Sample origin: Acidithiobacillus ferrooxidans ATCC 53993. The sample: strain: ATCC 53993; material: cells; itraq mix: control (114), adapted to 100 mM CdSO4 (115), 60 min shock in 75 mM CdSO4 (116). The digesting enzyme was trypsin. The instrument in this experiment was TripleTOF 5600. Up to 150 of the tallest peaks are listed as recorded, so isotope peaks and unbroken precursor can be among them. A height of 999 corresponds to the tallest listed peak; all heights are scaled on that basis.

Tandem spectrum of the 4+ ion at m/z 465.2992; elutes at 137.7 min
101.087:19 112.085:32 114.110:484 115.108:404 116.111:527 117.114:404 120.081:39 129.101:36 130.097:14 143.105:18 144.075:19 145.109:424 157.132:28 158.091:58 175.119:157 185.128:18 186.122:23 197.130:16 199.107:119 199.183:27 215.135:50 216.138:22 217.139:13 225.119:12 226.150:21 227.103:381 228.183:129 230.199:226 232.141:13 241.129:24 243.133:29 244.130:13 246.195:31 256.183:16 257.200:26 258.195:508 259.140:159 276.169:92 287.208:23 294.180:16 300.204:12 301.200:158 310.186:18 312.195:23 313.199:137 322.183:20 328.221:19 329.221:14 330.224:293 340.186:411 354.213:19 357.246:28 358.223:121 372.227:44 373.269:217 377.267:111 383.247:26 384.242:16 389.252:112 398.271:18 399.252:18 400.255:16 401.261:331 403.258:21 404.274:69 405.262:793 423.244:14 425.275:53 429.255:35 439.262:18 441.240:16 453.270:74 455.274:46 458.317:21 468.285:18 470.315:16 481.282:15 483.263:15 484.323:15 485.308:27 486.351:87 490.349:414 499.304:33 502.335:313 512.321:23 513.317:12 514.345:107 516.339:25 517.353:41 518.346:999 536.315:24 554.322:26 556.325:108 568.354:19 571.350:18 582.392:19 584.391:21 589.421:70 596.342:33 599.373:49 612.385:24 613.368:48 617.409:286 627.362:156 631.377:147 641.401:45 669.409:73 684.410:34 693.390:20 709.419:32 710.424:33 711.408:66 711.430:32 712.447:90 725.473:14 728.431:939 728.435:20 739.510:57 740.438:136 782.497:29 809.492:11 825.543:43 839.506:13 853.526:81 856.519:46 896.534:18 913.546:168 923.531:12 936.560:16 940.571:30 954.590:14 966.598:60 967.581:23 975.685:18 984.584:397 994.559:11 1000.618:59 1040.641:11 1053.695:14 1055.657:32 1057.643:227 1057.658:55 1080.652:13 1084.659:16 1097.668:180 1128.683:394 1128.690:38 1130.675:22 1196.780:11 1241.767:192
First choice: [+144.1021]-LFLVLAGK[+144.1021]PELITR, very strong
Modifications: an iTRAQ 4-plex tag on the N-terminus and an iTRAQ 4-plex tag on K8
Precursor error: -1.0 ppm
Intensity explained: 72%
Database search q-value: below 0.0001
Species: Acidithiobacillus ferrooxidans
Measured neutral mass: 1857.168 Da
Stretches of unproven order: none
Peak labels:
y1 175.119
y2 276.169
y3 389.252
y4 502.335
y5 631.377
y6 728.431
y7 1000.618
y8 1057.643
y9 1128.683
y10 1241.767
y12^3 485.308
b1 258.195
b2 405.262
b3 518.346
b4 617.409
y1-NH3 158.091
y2-NH3 259.140
y3-NH3 372.227
y3-H2O^2 186.122
y4-H2O 484.323
y5-H2O 613.368
y6-H2O 710.424
y6-NH3 711.408
y10-H2O^2 612.385
a1 230.199
a2 377.267
a3 490.349
a4 589.421
internal LA-CO 157.132
internal LA 185.128
internal PE-CO 199.107
internal PE 227.103
internal EL 243.133
internal LIT 328.221
internal GK[+144.1021] 330.224
internal PEL 340.186
internal AGK[+144.1021] 401.261
internal PELI 453.270
internal LAGK[+144.1021] 514.345
internal PELIT 554.322
internal GK[+144.1021]PE 556.325
Imm-R-NH3 112.085
Imm-F 120.081
whole tag 145.109
reporter ion 114.110
reporter ion 115.108
reporter ion 116.111
reporter ion 117.114